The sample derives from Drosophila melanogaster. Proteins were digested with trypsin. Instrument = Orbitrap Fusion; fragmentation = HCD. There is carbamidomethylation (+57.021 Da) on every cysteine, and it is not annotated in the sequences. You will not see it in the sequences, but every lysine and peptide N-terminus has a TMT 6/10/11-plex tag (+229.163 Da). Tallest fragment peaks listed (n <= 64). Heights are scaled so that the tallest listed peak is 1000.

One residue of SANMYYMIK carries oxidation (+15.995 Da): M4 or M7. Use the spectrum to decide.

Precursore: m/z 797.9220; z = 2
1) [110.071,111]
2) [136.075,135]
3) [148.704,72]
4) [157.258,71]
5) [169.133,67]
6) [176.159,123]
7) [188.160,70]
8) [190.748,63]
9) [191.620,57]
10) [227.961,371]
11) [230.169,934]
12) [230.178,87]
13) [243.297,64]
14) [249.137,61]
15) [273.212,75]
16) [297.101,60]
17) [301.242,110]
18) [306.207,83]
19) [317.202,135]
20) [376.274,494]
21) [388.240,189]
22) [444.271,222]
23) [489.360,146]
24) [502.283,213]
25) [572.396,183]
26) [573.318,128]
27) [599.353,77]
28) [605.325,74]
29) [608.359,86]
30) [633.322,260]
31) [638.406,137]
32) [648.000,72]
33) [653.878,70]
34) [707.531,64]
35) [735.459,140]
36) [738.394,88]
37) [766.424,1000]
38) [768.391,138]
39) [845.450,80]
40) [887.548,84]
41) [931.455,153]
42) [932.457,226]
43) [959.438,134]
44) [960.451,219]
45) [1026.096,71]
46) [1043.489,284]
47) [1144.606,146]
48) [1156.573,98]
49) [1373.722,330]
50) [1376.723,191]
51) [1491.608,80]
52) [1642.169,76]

The signal assigned to b4 at 633.322 and b6 at 959.438 is compatible with M7 and not with M4. The peptide is SANMYYM[Oxidation]IK; the site is M7.

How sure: 0.99
Fragment annotation:
* 376.274 = y1
* 489.360 = y2
* 317.202 = b1
* 388.240 = b2
* 502.283 = b3
* 633.322 = b4
* 959.438 = b6
* 572.396 = y3-CH4SO
* 735.459 = y4-CH4SO
* 605.325 = a4
* 931.455 = a6
* 136.075 = imm. Y
* 230.169 = whole tag